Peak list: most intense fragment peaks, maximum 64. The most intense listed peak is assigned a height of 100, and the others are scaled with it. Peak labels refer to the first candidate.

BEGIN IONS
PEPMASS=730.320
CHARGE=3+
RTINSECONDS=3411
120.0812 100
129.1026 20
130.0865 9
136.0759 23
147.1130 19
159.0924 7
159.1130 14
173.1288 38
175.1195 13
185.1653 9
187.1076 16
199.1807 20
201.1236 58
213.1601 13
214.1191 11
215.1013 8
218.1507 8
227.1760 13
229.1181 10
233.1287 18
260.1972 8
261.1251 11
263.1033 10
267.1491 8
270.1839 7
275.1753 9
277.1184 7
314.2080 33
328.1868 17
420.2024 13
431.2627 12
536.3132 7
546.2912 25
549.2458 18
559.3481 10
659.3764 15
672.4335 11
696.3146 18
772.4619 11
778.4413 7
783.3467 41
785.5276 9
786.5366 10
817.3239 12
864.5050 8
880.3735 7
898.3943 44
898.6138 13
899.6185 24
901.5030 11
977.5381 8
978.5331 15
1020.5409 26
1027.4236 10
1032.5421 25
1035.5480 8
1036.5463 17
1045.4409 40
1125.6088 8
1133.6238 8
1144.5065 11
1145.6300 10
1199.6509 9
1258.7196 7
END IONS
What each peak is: 175.1195 = y(1) +R; 420.2024 = y(3) +NM; 549.2458 = y(4) +E; 696.3146 = y(5) +F; 783.3467 = y(6) +S; 817.3239 = b(8); 1045.4409 = b(10) +VE; 1144.5065 = b(11) +V; 1027.4236 = b(10)-H2O; 328.1868 = internal-VEV; 120.0812 = immonium F
Top hit: ATGVDEEDVEVFDSFENMR, probable
Mods: none; Calculated monoisotopic mass: 2187.9266 Da; Bond coverage: 8 of 18; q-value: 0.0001; Protein match: FAST kinase domain-containing protein 5, mitochondrial (FASTKD5, Q7L8L6); Location: 98-116; Organism: Homo sapiens

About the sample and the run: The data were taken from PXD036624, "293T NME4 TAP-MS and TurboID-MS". Origin (species): Homo sapiens. Recorded for this sample: strain: HEK293T; material: cells; treatment: bait: NME4. Proteins were subjected to digestion with trypsin. Fragment spectra were generated by HCD and measured on Q Exactive HF.